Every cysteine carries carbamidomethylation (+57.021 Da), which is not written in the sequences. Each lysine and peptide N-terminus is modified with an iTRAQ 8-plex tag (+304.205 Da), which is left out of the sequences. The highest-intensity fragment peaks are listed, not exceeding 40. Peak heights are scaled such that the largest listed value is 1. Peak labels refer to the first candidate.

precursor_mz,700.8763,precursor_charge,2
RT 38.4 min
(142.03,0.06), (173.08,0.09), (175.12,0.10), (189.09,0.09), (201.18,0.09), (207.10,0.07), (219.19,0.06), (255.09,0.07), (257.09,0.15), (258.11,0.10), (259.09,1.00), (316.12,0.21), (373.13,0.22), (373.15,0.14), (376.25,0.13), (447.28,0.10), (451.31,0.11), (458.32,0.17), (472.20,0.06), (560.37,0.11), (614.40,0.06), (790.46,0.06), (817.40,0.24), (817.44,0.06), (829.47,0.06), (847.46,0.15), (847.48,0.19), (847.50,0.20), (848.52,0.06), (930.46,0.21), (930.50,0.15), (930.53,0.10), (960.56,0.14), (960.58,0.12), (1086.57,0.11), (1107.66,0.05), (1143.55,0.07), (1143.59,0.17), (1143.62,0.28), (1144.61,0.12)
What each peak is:
- 847.48: b6
- 960.56: b7
- 376.25: b1
- 560.37: b3
- 447.28: b2
- 189.09: y2-H2O
- 207.10: y2
- 829.47: b6-H2O
- 790.46: b5
Top candidate: AALTEGLFSTS [near certain]
PTMs: only the fixed ones
Elemental formula: C55[13C]7H101N14[15N]O21
Explained intensity: 17%
Backbone bonds with an ion: 7 of 10
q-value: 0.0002
Stretches of unproven order: T4-E5, F8-S9, T10-S11

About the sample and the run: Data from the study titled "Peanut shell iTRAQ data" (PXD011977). Sample origin: Arachis hypogaea. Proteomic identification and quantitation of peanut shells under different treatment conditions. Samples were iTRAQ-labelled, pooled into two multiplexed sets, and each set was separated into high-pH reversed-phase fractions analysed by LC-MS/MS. Conditions of this sample: run type: fraction series; material: shell; extract: high-pH reversed-phase peptide fraction; itraq channels: mixed treatment conditions. Proteins were cut into peptides with trypsin. Data were collected on TripleTOF 5600.